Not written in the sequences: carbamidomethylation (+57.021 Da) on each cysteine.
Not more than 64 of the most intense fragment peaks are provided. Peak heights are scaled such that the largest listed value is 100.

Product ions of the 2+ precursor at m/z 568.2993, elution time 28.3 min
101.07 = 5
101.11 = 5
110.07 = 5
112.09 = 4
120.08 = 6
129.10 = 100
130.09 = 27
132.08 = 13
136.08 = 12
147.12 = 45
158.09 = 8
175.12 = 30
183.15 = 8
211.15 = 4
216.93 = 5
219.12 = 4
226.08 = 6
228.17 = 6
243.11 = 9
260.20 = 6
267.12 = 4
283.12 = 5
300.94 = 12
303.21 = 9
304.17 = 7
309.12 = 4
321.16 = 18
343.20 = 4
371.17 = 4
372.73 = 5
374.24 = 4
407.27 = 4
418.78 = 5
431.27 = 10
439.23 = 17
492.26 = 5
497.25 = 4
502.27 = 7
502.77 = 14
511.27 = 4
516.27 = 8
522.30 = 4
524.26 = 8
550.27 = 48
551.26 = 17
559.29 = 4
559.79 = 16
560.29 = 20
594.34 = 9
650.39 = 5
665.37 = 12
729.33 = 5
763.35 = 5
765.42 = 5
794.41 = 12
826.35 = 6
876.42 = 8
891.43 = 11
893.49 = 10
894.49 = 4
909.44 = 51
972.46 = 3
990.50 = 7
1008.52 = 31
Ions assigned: 147.12: y1, 260.20: y2, 407.27: y3, 522.30: y4, 650.39: y5, 765.42: y6, 893.49: y7, 511.27: y8++, 243.11: b2, 371.17: b3, 729.33: b6, 129.10: y1-H2O, 130.09: y1-NH3, 502.27: y8-H2O++, 502.77: y8-NH3++, 226.08: b2-NH3, 972.46: b8-NH3, 559.29: p-H2O++, 559.79: p-NH3++, 101.07: imm. Q, 101.11: imm. K, 120.08: imm. F, 560.29: p-NH3++ iso1
Peptide call: NQQDKDFIK
Probability: 99%
Intensity explained: 41% | Cleavages seen: 8 of 8 | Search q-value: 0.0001 | Precursor neutral mass: 1134.584 Da | Residues the ladder does not order: none
Further peaks fit a co-eluting peptide: KVDEAYGAGVK (2+), giving 228.17: b2, 303.21: y3, 343.20: b3, 374.24: y4, 431.27: y5, 594.34: y6, 665.37: y7, 794.41: y8, 891.43: b9, 909.44: y9, 990.50: b10, 1008.52: y10

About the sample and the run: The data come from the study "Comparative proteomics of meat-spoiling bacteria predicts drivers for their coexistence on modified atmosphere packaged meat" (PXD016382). The sample: material: bacterial cells; medium: meat simulation medium; time: exponential growth phase. The digestion used trypsin. How were the spectra acquired? On Q Exactive HF-X, using HCD.